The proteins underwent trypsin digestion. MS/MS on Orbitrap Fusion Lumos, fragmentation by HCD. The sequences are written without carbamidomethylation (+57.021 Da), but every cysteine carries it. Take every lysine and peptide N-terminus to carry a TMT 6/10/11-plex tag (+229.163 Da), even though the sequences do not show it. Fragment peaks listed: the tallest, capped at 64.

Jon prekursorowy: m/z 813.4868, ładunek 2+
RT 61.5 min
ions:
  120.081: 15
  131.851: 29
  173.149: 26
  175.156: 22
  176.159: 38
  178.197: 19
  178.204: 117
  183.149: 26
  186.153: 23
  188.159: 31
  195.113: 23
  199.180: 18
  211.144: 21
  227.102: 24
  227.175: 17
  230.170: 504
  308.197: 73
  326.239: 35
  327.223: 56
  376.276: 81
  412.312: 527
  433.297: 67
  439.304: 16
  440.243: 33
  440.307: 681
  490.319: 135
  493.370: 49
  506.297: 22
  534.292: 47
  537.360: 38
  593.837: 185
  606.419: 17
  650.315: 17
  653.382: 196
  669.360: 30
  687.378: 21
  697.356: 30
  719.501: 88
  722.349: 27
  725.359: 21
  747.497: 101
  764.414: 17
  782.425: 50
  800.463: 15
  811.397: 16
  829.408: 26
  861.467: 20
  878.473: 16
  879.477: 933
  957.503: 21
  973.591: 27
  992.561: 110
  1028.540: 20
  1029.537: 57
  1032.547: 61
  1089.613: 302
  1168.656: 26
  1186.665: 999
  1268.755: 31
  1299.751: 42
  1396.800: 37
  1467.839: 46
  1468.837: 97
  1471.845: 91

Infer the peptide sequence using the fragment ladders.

Precursor m/z 813.4868 at 2+ works out to 1624.959 Da neutral mass.

In the y series, reading runs from the C-terminus and begins at water plus a proton (19.018):
y1 376.276: +357.258 = K(+229.16)
y2 433.297: +57.021 = G
y3 490.319: +57.022 = G
y4 653.382: +163.063 = Y
y5 782.425: +129.043 = E
y6 879.477: +97.052 = P
y7 992.561: +113.084 = L/I
y8 1089.613: +97.052 = P
y9 1186.665: +97.052 = P
y10 1299.751: +113.086 = L/I
End of the y ladder to MH+: 326.22 = P with the terminal +229.16

b-ion ladder, read starting at the N-terminus, from a single proton (1.007):
b1 327.223: +326.216 = P with the terminal +229.16
b2 440.307: +113.084 = L/I
b3 537.360: +97.053 = P
b5 747.497: +210.137 = a gap, perhaps L/I + P
b7 973.591: +226.094 = a gap, perhaps E + P

Result: PLPPLPEYGGK, 1624.959 Da (calculated). The masses do not tell L from I, so that choice is not read from the ladders.

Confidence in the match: very strong
Peak assignments:
376.276: y1 +K
433.297: y2 +G
490.319: y3 +G
653.382: y4 +Y
782.425: y5 +E
879.477: y6 +P
440.243: y6 2+
992.561: y7 +L
1089.613: y8 +P
1186.665: y9 +P
593.837: y9 2+
1299.751: y10 +L
327.223: b1 +P
440.307: b2 +L
537.360: b3 +P
747.497: b5 +PL
973.591: b7 +PE
764.414: y5-H2O
861.467: y6-H2O
1168.656: y9-H2O
412.312: a2
719.501: a5
183.149: internal LP-CO
195.113: internal PP
211.144: internal LP
227.102: internal PE
308.197: internal LPP
534.292: internal PPLPE
697.356: internal PPLPEY
230.170: whole tag